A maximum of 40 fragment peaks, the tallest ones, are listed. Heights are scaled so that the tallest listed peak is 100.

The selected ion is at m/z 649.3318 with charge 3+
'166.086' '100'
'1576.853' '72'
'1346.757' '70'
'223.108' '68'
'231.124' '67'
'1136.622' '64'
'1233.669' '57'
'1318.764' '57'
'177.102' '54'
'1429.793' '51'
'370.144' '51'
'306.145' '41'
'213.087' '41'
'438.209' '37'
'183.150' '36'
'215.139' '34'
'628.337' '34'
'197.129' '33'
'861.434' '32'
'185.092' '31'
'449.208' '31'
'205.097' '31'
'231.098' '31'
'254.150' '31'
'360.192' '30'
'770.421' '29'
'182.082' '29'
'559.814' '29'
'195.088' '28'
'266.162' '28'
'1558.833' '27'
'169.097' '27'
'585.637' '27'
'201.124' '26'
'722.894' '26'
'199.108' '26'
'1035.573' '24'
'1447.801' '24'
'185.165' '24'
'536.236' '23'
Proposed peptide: KHGDKRVVDTPITEM(ox)GF
Conf.: 99%
Theoretical neutral mass: 1944.9727 Da
Matched intensity: 66%
Protein: Pyruvate dehydrogenase E1 component subunit beta, mitochondrial (pdhb-1, O44451)
Residues: 68-84
Taxon: Caenorhabditis elegans
Specificity: one end was not made by the enzyme
Residues the ladder does not order: K1-H2, G3-D4, K5-D9
What each peak is: y1 = 166.086, b14 = 1576.853, b12 = 1346.757, y2 = 223.108, b10 = 1136.622, b11 = 1233.669, a12 = 1318.764, b13-H2O = 1429.793, y3 = 370.144, y3-CH4SO = 306.145, internal TE-H2O = 213.087, b4 = 438.209, internal IT = 215.139, internal IT-H2O = 197.129, y2-H2O = 205.097, internal TE = 231.098, b10-H2O++ = 559.814, internal HG = 195.088, b2 = 266.162, b14-H2O = 1558.833, internal TP = 199.108, b9 = 1035.573, b13 = 1447.801, y5-CH4SO = 536.236

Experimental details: The sample analysed here came from Caenorhabditis elegans. The sample: strain: syp-4::ha(ie29); gfp::cosa-1(meIs8); genotype: HA-tagged SYP-4, GFP-tagged COSA-1; material: meiotic nuclei from germline; time: young adult (48 hours after L1); medium: peptone-enriched nematode growth medium with E. coli OP50; treatment: bait: anti-HA antibody (SYP-4::HA); extract: anti-HA immunoprecipitation, in-gel digestion. Enzyme: chymotrypsin.